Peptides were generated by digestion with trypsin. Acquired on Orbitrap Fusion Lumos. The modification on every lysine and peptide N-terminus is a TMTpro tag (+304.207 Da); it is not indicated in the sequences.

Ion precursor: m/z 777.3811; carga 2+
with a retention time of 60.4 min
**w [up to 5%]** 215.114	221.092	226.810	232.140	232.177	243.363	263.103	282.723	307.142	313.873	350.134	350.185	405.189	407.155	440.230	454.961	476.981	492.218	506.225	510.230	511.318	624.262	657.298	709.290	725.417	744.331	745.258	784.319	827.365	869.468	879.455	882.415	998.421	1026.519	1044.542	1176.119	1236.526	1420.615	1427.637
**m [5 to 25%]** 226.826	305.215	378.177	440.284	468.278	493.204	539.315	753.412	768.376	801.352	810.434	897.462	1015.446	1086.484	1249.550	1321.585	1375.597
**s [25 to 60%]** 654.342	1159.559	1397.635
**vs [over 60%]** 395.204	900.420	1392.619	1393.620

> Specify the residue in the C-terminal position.
R (arginine).

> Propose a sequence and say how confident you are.
#1 YADVGSFDYGR, very strong, 99%

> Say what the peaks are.
y2-NH3 (215.11); YG internal (221.09); y2 (232.14); FD internal (263.10); tag ion (305.22); SFD internal (350.13); y3-NH3 (378.18); y3 (395.20); GSFD internal (407.16); a1 (440.28); b1 (468.28); y4-H2O (492.22); y4-NH3 (493.20); y4 (510.23); a2 (511.32); b2 (539.32); b3 (654.34); y5 (657.30); a4 (725.42); y6 (744.33); b4 (753.41); precursor-H2O²⁺ (768.38); y7-NH3 (784.32); y7 (801.35); b5 (810.43); a6 (869.47); b6-H2O (879.46); y8-H2O (882.42); b6 (897.46); y8 (900.42); y9-NH3 (998.42); y9 (1015.45); b7-H2O (1026.52); y10 (1086.48); b8 (1159.56)

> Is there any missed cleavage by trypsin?
Count: 0.

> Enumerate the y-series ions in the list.
y2, y3, y4, y5, y6, y7, y8, y9 and y10.

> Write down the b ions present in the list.
b1, b2, b3, b4, b5, b6 and b8.